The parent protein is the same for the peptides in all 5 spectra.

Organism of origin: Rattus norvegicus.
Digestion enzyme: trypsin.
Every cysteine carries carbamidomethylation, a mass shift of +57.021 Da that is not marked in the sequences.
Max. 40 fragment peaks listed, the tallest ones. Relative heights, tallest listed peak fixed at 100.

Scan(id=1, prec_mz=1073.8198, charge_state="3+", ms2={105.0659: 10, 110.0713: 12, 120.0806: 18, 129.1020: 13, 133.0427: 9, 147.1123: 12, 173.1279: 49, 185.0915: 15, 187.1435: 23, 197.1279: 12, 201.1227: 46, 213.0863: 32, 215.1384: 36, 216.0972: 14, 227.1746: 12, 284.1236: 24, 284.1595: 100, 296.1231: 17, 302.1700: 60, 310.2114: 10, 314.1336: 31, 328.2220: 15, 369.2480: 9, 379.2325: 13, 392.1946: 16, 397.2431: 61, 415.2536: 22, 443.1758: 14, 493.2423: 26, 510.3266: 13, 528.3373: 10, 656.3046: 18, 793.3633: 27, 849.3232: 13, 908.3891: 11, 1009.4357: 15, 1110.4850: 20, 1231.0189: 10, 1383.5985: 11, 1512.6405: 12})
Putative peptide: SLTLLMTPDTEGSFDVECLTTDHYTGGMK
Confidence: firm, 99%
Runners-up: none close
Peaks accounted for: 110.0713: Imm-H; 120.0806: Imm-F; 129.1020: y1-H2O; 133.0427: Imm-C(cam); 147.1123: y1; 173.1279: a2; 185.0915: internal-PD-CO; 187.1435: internal-LT-CO; 197.1279: internal-LT-H2O; 201.1227: b2; 213.0863: internal-PD; 215.1384: internal-LT; 216.0972: internal-TGG; 227.1746: internal-LL; 284.1595: b3-H2O; 296.1231: internal-TPD-H2O; 302.1700: b3; 310.2114: internal-LTL-H2O; 314.1336: internal-TPD; 328.2220: internal-LTL; 392.1946: y4; 397.2431: b4-H2O; 415.2536: b4; 443.1758: internal-PDTE; 493.2423: y5; 510.3266: b5-H2O; 528.3373: b5; 656.3046: y6; 793.3633: y7; 908.3891: y8; 1009.4357: y9; 1110.4850: y10; 1383.5985: y12; 1512.6405: y13

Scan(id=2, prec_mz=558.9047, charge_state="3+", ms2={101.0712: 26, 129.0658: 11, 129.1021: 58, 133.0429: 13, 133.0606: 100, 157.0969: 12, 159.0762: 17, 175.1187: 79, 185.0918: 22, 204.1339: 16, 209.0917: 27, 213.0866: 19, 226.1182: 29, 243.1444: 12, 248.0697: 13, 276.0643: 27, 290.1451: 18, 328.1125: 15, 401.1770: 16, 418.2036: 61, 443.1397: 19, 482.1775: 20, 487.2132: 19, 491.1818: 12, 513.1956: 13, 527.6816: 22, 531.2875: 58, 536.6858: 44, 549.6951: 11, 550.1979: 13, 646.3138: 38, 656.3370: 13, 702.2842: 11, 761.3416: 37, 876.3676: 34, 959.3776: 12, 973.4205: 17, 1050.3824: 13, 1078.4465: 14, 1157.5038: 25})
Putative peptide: DCNKPSPDDDIQDR
Confidence: firm, 99%
Runners-up: none close
Peaks accounted for: 101.0712: Imm-Q; 133.0429: Imm-C(cam); 157.0969: internal-PS-CO; 175.1187: y1; 185.0918: internal-PS; 213.0866: internal-PD; 243.1444: internal-NK; 248.0697: a2; 276.0643: b2; 290.1451: y2; 328.1125: internal-PDD; 401.1770: y3-NH3; 418.2036: y3; 443.1397: internal-PDDD; 487.2132: y8^2; 531.2875: y4; 646.3138: y5; 702.2842: b6; 761.3416: y6; 876.3676: y7; 973.4205: y8; 1157.5038: y10

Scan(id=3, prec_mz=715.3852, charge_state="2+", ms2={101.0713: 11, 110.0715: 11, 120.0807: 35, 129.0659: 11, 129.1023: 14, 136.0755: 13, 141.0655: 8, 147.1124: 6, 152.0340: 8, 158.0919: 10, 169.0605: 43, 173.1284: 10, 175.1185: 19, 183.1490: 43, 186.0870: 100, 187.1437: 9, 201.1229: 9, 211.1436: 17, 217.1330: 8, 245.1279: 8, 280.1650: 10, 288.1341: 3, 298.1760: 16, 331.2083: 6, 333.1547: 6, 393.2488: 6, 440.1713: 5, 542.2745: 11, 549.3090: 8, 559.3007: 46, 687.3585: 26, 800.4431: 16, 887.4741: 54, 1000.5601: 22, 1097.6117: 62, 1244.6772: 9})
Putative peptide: GQFPLSIQPMGVR
Confidence: firm, 99%
Runners-up: none close
Peaks accounted for: 101.0713: Imm-Q; 120.0807: Imm-F; 158.0919: a2; 169.0605: b2-NH3; 173.1284: internal-LS-CO; 175.1185: y1; 183.1490: internal-PL-CO; 186.0870: b2; 201.1229: internal-LS; 211.1436: internal-PL; 217.1330: internal-FP-CO; 245.1279: internal-FP; 280.1650: internal-PLS-H2O; 298.1760: internal-PLS; 331.2083: y3; 333.1547: b3; 542.2745: y5-NH3; 549.3090: y10^2; 559.3007: y5; 687.3585: y6; 800.4431: y7; 887.4741: y8; 1000.5601: y9; 1097.6117: y10; 1244.6772: y11

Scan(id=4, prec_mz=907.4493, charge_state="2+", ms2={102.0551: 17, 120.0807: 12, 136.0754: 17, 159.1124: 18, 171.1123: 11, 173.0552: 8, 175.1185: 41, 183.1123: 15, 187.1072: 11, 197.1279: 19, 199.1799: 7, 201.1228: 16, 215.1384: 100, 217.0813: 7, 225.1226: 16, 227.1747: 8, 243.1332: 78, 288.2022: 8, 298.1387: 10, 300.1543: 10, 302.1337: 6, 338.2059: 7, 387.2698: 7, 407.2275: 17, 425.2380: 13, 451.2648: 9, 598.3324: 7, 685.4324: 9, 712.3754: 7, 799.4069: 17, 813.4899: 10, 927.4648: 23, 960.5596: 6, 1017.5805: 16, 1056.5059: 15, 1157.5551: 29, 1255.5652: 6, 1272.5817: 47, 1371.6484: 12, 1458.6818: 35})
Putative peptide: ELISVDTEQSNFYLR
Confidence: firm, 99%
Runners-up: none close
Peaks accounted for: 102.0551: a1; 120.0807: Imm-F; 136.0754: Imm-Y; 159.1124: internal-SV-CO; 175.1185: y1; 183.1123: internal-IS-H2O; 187.1072: internal-SV; 199.1799: internal-LI-CO; 201.1228: internal-IS; 215.1384: a2; 217.0813: internal-DT; 225.1226: b2-H2O; 227.1747: internal-LI; 243.1332: b2; 288.2022: y2; 302.1337: internal-SVD; 338.2059: b3-H2O; 425.2380: b4-H2O; 451.2648: y3; 598.3324: y4; 712.3754: y5; 799.4069: y6; 927.4648: y7; 1056.5059: y8; 1157.5551: y9; 1255.5652: y10-NH3; 1272.5817: y10; 1371.6484: y11; 1458.6818: y12

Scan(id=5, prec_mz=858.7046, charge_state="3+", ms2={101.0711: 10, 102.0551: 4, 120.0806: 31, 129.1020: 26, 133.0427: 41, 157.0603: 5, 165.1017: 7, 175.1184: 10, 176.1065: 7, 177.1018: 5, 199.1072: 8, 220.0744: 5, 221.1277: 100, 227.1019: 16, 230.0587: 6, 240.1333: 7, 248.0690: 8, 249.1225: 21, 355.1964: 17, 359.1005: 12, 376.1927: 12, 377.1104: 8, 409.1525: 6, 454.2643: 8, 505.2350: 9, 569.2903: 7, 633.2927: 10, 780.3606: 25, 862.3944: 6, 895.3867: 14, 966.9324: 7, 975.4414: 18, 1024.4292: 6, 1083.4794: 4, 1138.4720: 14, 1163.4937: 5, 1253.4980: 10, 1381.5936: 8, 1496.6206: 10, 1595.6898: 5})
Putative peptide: TFCSEPEKVDKDNEDFQESNR
Confidence: firm, 99%
Runners-up: none close
Peaks accounted for: 101.0711: Imm-Q; 102.0551: Imm-E; 120.0806: Imm-F; 133.0427: Imm-C(cam); 175.1184: y1; 199.1072: internal-EP-CO; 220.0744: internal-CS-CO; 221.1277: a2; 227.1019: internal-EP; 230.0587: internal-CS-H2O; 248.0690: internal-CS; 249.1225: b2; 355.1964: internal-PEK; 359.1005: internal-CSE-H2O; 376.1927: y3; 377.1104: internal-CSE; 409.1525: b3; 454.2643: internal-PEKV; 505.2350: y4; 569.2903: internal-PEKVD; 633.2927: y5; 780.3606: y6; 862.3944: y14^2; 895.3867: y7; 966.9324: y16-NH3^2; 975.4414: y16^2; 1024.4292: y8; 1083.4794: y18^2; 1138.4720: y9; 1163.4937: y19^2; 1253.4980: y10; 1381.5936: y11; 1496.6206: y12; 1595.6898: y13

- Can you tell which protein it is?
  Ceruloplasmin (Cp, P13635).

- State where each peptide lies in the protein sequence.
  ELISVDTEQSNFYLR (43-57), TFCSEPEKVDKDNEDFQESNR (237-257), DCNKPSPDDDIQDR (355-368), GQFPLSIQPMGVR (468-480), SLTLLMTPDTEGSFDVECLTTDHYTGGMK (676-704).

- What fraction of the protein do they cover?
  Sequence coverage: 92/1059 residues, 9%.